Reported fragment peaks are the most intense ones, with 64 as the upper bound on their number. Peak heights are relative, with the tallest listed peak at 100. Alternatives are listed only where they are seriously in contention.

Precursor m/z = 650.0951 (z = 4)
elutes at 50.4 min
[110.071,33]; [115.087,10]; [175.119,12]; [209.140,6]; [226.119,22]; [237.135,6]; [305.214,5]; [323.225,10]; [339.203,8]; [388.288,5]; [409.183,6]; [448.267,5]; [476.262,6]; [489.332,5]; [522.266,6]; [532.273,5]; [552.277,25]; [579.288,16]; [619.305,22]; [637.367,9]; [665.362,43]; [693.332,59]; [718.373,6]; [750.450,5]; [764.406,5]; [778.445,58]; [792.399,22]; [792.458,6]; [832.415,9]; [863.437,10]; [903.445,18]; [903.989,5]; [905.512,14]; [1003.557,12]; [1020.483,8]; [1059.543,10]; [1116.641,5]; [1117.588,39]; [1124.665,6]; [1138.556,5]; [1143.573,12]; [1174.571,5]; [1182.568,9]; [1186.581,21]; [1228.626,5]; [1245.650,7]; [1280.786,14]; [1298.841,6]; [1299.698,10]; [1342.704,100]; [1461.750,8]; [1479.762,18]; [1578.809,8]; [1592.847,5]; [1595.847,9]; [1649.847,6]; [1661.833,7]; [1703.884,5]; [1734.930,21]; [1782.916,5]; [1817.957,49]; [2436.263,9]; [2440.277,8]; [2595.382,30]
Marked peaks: y1 +R at 175.119, y4 +IED at 532.273, y5 +S at 619.305, y6 +V at 718.373, y7 +N at 832.415, y8 +A at 903.445, y10 +GV at 1059.543, y11 +D at 1174.571, y14 +AGK(+304.21) at 1734.930, b2 +HV at 237.135, b4 +GD at 409.183, b5 +L at 522.266, b6 +G at 579.288, b7 +N at 693.332, b8 +V at 792.399, b9 +A at 863.437, b14 at 1595.847, b14-NH3 at 1578.809, a2 at 209.140, a8 at 764.406, immonium H at 110.071, tag ion at 305.214
Candidates:
- HVGDLGNVAAGK(+304.21)DGVANVSIEDR | 99%
PTMs: a TMTpro tag on K12; Elemental formula: C103[13C]7H182N32[15N]2O38; Matched intensity: 32%; Backbone bonds with an ion: 16 of 22; Residues whose order the peaks leave open: H1-V2, G3-D4, A10-K12, I20-D22

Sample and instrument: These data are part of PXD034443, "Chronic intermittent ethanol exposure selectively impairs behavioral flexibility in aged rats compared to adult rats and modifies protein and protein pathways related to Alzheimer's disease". Sample: Rattus norvegicus. Conditions of this sample: material: hippocampus; time: young adult (8 weeks old at start); tmt mix: ethanol gavage and water gavage rats; fraction: 14. The proteins had been digested by trypsin. Instrument for these spectra: Q Exactive HF.